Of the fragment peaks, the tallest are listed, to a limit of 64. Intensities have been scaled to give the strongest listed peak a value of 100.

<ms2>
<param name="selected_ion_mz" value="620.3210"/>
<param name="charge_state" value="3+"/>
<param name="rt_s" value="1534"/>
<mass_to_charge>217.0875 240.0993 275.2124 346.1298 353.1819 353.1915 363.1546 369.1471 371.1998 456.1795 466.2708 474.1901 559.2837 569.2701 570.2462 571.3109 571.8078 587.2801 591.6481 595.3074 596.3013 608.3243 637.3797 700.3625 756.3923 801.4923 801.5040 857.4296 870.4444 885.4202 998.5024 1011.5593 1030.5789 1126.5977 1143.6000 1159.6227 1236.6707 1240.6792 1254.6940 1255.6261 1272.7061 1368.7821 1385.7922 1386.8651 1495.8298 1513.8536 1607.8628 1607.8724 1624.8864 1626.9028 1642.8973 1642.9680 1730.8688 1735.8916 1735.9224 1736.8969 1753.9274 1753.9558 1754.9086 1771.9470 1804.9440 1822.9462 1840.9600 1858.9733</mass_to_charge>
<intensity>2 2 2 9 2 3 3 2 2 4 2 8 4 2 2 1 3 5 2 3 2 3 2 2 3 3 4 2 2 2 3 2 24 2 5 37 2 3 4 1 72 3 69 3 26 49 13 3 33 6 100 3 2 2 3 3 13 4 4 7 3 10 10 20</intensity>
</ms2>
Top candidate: SEEQLLEGGDRELQKK (secure)
Mods: none | Explained intensity: 77% | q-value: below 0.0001
Peak labels: 275.2124 (y2+ +KK) | 801.5040 (y6+) | 1030.5789 (y9+ +GGD) | 1159.6227 (y10+ +E) | 1272.7061 (y11+ +L) | 1385.7922 (y12+ +L) | 1513.8536 (y13+ +Q) | 1642.8973 (y14+ +E) | 1771.9470 (y15+ +E) | 217.0875 (b2+ +SE) | 346.1298 (b3+ +E) | 474.1901 (b4+ +Q) | 587.2801 (b5+ +L) | 700.3625 (b6+ +L) | 571.3109 (y10-H2O++) | 571.8078 (y10-NH3++) | 1254.6940 (y11-H2O+) | 1624.8864 (y14-H2O+) | 1753.9274 (y15-H2O+) | 1754.9086 (y15-NH3+) | 456.1795 (b4-H2O+) | 569.2701 (b5-H2O+) | 570.2462 (b5-NH3+) | 559.2837 (a5+) | 1858.9733 (precursor+) | 371.1998 (int EQL)

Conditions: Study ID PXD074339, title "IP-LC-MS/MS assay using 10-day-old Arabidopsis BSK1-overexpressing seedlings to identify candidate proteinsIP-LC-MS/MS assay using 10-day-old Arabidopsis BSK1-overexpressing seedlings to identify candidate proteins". The sample is from Arabidopsis thaliana. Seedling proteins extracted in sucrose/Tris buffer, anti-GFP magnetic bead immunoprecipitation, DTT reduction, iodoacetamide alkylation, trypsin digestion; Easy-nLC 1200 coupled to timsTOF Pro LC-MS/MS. Sample details: material: seedlings; time: 10 days; extract: anti-GFP immunoprecipitation. The proteins had been digested by trypsin. Instrument: timsTOF Pro, CID.